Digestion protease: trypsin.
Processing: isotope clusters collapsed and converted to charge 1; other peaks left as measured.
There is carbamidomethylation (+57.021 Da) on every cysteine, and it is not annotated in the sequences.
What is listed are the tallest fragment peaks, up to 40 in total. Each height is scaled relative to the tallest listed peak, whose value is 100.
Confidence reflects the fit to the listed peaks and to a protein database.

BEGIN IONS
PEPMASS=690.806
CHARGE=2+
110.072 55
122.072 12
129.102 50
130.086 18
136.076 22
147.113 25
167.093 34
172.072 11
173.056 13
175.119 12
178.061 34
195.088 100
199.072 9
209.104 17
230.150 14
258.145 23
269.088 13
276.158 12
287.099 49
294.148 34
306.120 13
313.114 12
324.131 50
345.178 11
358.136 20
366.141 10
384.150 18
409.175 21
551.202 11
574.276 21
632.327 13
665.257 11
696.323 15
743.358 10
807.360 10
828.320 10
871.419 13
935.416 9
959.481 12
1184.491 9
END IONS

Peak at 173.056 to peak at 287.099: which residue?
Measured gap 114.043 versus residue mass 114.043: a match to asparagine (N).

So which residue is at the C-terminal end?
K = lysine.

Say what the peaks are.
y1+ +K 147.113; y2+ +M[Oxidation] 294.148; y3+ +D 409.175; y6+ +SSI 696.323; b2+ +DG 173.056; b3+ +N 287.099; b4+ +A 358.136; y1-H2O+ 129.102; y1-NH3+ 130.086; y2-CH4SO+ 230.150; y3-CH4SO+ 345.178; y6-CH4SO+ 632.327; y7-NH3+ 807.360; y8-NH3+ 935.416; y9-CH4SO+ 959.481; b3-H2O+ 269.088

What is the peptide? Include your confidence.
DGNAAQQSSIDM[Oxidation]K
Estimated confidence: high
Close rivals: n/a

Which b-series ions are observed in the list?
b2, b3 and b4.

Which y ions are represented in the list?
y1, y2, y3 and y6.

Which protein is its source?
Protein purity of essence isoform X1 (LOC118262946, A0A9R0DUV4, Spodoptera frugiperda), residues 238 to 250.